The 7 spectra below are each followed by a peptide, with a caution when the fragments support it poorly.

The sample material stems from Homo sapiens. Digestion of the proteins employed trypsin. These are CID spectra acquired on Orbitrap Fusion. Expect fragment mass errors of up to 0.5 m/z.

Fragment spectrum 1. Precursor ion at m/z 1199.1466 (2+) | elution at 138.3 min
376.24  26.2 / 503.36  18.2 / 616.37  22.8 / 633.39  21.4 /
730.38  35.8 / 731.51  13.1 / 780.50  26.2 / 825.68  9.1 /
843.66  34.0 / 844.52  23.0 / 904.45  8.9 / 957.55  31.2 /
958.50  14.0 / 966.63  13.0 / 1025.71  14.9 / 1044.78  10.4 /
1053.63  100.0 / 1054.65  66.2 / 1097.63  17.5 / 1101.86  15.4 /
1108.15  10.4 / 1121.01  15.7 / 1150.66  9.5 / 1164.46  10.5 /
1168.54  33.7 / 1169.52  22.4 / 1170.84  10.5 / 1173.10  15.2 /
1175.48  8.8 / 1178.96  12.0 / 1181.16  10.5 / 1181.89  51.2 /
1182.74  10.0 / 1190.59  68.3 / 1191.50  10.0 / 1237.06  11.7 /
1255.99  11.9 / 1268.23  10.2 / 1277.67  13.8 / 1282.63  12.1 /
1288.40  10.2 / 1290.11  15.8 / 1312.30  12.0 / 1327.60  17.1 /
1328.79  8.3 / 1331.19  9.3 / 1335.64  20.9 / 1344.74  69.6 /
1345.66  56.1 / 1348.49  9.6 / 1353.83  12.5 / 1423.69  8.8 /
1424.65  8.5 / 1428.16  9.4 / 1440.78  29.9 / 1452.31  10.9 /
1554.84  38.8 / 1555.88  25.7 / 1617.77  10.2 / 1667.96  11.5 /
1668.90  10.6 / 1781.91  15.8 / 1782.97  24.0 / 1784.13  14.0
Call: (tmt)-TATINLNSANDSWFGSLK(tmt)
Confidence: 0.99
Specificity: one end was not made by the enzyme
Stretches of unproven order: T1-T3, G15-L17
Annotated peaks: y1 at 376.24, b3 at 503.36, b4 at 616.37, y4 at 633.39, b5 at 730.38, b5 isotope at 731.51, y5 at 780.50, b6 at 843.66, b6 isotope at 844.52, b7 at 957.55, b7 isotope at 958.50, y6 at 966.63, y7 at 1053.63, y7 isotope at 1054.65, b9-H2O at 1097.63, y8-H2O at 1150.66, y8 at 1168.54, y8 isotope at 1169.52, precursor-H2O++ at 1190.59, y9 at 1282.63, b11-NH3 at 1327.60, b11-NH3 isotope at 1328.79, b11 at 1344.74, b11 isotope at 1345.66, y10 at 1353.83, y11-NH3 at 1423.69, y11-NH3 isotope at 1424.65, y11 at 1440.78, y12 at 1554.84, y12 isotope at 1555.88, b13 at 1617.77, y13 at 1667.96, y13 isotope at 1668.90, y14 at 1781.91

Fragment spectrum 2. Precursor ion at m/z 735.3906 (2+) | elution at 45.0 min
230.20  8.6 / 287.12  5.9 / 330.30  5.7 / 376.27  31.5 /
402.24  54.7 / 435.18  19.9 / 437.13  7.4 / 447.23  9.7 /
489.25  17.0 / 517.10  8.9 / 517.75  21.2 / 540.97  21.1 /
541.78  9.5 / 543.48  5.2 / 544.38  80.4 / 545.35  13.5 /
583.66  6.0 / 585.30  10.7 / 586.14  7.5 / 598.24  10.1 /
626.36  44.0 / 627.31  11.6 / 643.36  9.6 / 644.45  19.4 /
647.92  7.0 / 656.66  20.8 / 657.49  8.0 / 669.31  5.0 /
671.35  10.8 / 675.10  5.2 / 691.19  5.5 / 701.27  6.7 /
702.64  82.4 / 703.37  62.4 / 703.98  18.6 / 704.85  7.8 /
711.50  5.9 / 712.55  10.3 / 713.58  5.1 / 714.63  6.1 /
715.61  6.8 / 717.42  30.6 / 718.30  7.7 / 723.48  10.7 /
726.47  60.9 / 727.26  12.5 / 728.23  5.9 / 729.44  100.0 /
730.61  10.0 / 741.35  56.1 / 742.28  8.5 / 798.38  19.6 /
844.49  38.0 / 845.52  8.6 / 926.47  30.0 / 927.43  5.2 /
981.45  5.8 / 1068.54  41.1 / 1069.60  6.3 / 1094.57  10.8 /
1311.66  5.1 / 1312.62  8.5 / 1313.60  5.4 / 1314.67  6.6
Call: (tmt)-GDSHN(deam)GQPAK(tmt)
Confidence: 0.99
Stretches of unproven order: none
Annotated peaks: b1 at 287.12, y1 at 376.27, b2 at 402.24, y2 at 447.23, b3 at 489.25, y3 at 544.38, y3 isotope at 545.35, a4 at 598.24, b4 at 626.36, b4 isotope at 627.31, y5-H2O at 711.50, precursor-H2O++ at 726.47, y5 at 729.44, y5 isotope at 730.61, b5 at 741.35, b5 isotope at 742.28, b6 at 798.38, y6 at 844.49, y6 isotope at 845.52, b7 at 926.47, b7 isotope at 927.43, y7 at 981.45, y8 at 1068.54, y8 isotope at 1069.60, b9 at 1094.57

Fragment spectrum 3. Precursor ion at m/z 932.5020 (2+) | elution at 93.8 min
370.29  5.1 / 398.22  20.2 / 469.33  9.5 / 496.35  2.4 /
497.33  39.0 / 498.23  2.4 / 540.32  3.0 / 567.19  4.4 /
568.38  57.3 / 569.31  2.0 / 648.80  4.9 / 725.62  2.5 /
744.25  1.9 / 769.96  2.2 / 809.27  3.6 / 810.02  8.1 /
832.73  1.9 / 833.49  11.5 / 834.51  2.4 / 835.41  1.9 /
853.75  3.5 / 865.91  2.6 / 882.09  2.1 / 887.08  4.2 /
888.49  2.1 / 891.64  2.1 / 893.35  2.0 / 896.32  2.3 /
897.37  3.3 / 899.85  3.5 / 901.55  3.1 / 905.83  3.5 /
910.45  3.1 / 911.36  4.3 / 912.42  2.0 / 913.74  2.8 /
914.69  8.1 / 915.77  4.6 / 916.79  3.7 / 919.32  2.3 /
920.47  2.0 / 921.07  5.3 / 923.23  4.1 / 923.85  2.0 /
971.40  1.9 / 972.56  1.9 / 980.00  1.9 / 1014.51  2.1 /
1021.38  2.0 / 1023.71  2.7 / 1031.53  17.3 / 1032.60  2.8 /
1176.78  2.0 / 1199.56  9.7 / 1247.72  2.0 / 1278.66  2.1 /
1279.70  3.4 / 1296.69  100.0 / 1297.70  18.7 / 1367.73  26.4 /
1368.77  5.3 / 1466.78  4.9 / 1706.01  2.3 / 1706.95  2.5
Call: (tmt)-PAVAPPAPPSSSQLC(cam)R
Confidence: 0.90
Stretches of unproven order: P1-A2, P6-A7, P8-R16
Annotated peaks: a2 at 370.29, b2 at 398.22, a3 at 469.33, b3 at 497.33, b3 isotope at 498.23, a4 at 540.32, b4 at 568.38, b4 isotope at 569.31, y12++ at 648.80, b7 at 833.49, b7 isotope at 834.51, y9-NH3 at 1014.51, y9 at 1031.53, y9 isotope at 1032.60, y11 at 1199.56, y12-H2O at 1278.66, y12-NH3 at 1279.70, y12 at 1296.69, y12 isotope at 1297.70, y13 at 1367.73, y13 isotope at 1368.77, y14 at 1466.78

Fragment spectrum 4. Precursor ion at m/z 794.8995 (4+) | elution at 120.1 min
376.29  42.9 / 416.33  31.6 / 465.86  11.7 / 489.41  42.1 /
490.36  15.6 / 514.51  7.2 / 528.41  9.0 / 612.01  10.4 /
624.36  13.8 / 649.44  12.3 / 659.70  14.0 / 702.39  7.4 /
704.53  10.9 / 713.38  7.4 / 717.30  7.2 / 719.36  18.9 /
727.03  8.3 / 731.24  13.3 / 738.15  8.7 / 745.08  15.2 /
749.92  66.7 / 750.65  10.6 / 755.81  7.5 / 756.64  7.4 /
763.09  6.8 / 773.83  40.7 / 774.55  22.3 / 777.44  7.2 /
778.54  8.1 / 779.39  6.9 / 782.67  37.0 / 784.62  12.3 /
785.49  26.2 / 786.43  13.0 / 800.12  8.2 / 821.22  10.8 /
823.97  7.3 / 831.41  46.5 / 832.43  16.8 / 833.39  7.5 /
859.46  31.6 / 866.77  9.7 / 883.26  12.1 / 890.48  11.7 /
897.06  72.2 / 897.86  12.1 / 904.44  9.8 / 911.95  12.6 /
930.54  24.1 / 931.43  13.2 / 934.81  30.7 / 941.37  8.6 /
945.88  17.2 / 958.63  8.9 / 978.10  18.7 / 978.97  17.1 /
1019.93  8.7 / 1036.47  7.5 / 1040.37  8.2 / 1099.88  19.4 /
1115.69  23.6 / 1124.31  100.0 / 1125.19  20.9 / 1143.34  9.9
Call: (tmt)-SIMAAAGVPVVEGYH(cam)GEDQSDQC(cam)LK(tmt)
Confidence: 0.60
Other candidates: (tmt)-SIMAAAGVPVVEGYHGE(cam)DQSDQC(cam)LK(tmt) (prob. 0.05)
Annotated peaks for the first candidate: y1 at 376.29, b7++ at 416.33, y2 at 489.41, y2 isotope at 490.36, y8++ at 612.01, y3 at 649.44, y17+++ at 749.92, b6 at 774.55, y4 at 777.44, y18+++ at 782.67, b7 at 831.41, b7 isotope at 832.43, b16-H2O++ at 904.44, y13++ at 911.95, b8 at 930.54, b8 isotope at 931.43, b17++ at 978.10, b19++ at 1099.88, y17++ at 1124.31, b20++ at 1143.34

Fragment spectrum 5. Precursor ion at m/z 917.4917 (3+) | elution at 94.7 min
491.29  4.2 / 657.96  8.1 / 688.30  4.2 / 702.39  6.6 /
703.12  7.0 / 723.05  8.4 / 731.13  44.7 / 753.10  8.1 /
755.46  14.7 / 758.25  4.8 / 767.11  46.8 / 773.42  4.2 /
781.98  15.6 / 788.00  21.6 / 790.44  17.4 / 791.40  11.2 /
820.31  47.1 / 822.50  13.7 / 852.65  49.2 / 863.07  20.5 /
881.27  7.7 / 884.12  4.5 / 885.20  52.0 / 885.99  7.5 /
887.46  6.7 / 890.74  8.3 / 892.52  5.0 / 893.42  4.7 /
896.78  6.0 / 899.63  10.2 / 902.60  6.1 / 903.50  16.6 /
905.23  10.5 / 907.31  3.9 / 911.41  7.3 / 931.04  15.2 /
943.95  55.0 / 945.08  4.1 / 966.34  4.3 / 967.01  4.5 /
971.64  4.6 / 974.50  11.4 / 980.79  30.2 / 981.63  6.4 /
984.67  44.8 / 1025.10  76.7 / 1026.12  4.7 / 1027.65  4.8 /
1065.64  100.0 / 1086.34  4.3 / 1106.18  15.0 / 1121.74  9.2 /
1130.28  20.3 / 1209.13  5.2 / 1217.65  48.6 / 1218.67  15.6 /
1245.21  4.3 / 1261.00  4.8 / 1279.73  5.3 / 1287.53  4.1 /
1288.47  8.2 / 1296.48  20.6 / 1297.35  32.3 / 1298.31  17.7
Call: (tmt)-SSSPSLNSGK(tmt)EPSSGVPNAFVSR at M+1
Confidence: 0.99
Stretches of unproven order: S1-S3, P4-S8, P12-G15, P17-N18, F20-S22
Annotated peaks: b10++ at 702.39, b11++ at 767.11, y7-NH3 at 773.42, y7 at 790.44, y7 isotope at 791.40, y14++ at 852.65, y15++ at 881.27, precursor-H2O+++ at 911.41, b15++ at 931.04, b16++ at 980.79, b18++ at 1086.34, b19++ at 1121.74, y20++ at 1130.28, y12 at 1217.65, y12 isotope at 1218.67, b22++ at 1288.47

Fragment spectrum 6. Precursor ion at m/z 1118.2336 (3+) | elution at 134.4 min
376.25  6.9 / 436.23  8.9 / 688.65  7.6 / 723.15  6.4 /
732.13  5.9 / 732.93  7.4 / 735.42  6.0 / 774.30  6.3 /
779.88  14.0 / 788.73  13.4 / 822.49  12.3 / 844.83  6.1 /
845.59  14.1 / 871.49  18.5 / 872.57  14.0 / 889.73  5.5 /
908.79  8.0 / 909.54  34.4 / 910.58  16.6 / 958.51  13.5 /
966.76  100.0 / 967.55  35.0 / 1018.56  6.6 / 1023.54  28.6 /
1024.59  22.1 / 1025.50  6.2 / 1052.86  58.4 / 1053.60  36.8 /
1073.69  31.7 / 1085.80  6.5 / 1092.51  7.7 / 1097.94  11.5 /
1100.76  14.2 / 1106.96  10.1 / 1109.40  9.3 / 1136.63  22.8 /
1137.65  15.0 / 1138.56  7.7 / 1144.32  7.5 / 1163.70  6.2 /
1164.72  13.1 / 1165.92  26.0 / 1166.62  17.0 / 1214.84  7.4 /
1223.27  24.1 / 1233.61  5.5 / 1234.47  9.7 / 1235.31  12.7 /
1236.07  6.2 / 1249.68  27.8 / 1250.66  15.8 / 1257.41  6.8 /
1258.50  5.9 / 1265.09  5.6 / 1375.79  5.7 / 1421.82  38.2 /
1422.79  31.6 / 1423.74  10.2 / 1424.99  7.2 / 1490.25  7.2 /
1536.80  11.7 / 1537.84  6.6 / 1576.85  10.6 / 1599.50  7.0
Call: (tmt)-IRQEDENFNSLLQN(deam)GDILNSSTEEK(tmt)
Confidence: 0.95
Stretches of unproven order: I1-D5, E6-N9, S10-L11, G15-D16, T22-E23
Annotated peaks: y1 at 376.25, b5++ at 436.23, y4 at 735.42, b11++ at 788.73, y5 at 822.49, b12++ at 844.83, b5 at 871.49, y14++ at 889.73, y6 at 909.54, y6 isotope at 910.58, b14++ at 966.76, y7 at 1023.54, y7 isotope at 1024.59, b16++ at 1052.86, b17++ at 1109.40, y8 at 1136.63, y8 isotope at 1137.65, b18++ at 1165.92, y9 at 1249.68, y9 isotope at 1250.66, b9 at 1375.79, y11 at 1421.82, y11 isotope at 1422.79, b23++ at 1424.99, y12 at 1536.80, y12 isotope at 1537.84

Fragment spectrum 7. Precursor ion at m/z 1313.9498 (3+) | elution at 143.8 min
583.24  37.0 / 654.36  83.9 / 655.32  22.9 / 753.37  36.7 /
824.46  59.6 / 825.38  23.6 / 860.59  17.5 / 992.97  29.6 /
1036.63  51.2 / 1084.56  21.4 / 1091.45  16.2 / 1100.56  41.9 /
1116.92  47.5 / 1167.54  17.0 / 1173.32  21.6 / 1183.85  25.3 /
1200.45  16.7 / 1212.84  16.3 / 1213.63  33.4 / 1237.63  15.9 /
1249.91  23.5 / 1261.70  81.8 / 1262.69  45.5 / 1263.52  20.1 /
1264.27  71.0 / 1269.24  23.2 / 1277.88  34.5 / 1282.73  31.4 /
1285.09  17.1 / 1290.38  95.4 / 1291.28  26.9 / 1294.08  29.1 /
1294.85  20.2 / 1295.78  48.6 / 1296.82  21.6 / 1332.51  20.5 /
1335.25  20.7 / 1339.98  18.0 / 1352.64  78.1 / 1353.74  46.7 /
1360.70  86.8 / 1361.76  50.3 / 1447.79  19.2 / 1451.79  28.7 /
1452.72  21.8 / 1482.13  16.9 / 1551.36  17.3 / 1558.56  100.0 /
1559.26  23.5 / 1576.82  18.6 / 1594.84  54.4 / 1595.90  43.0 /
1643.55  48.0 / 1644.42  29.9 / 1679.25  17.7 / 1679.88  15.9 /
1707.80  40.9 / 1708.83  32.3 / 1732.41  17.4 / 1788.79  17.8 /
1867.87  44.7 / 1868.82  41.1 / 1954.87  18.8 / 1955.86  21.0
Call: (tmt)-IGESEDC(cam)AGIVSFLC(cam)SPDASYVN(deam)GENIAVAGYSTR at M+1
Confidence: 0.85
Stretches of unproven order: I1-A8, G9-I10, P17-Y21, G24-I27, G31-Y32, S33-R35
Annotated peaks: y5 at 583.24, y6 at 654.36, y6 isotope at 655.32, y7 at 753.37, y8 at 824.46, y8 isotope at 825.38, y19++ at 992.97, y20++ at 1036.63, b8 at 1091.45, y21++ at 1116.92, y22++ at 1173.32, y12 at 1237.63, b10 at 1261.70, b10 isotope at 1262.69, b22-H2O++ at 1285.09, y24++ at 1290.38, b22++ at 1294.08, y25++ at 1339.98, y13 at 1352.64, y13 isotope at 1353.74, b11 at 1360.70, b11 isotope at 1361.76, b12 at 1447.79, y14 at 1451.79, y14 isotope at 1452.72, b27++ at 1558.56, b13-H2O at 1576.82, b13 at 1594.84, b13 isotope at 1595.90, b29++ at 1643.55, b30++ at 1679.25, a14 at 1679.88, b32++ at 1788.79, b15 at 1867.87, b15 isotope at 1868.82, b16 at 1954.87, b16 isotope at 1955.86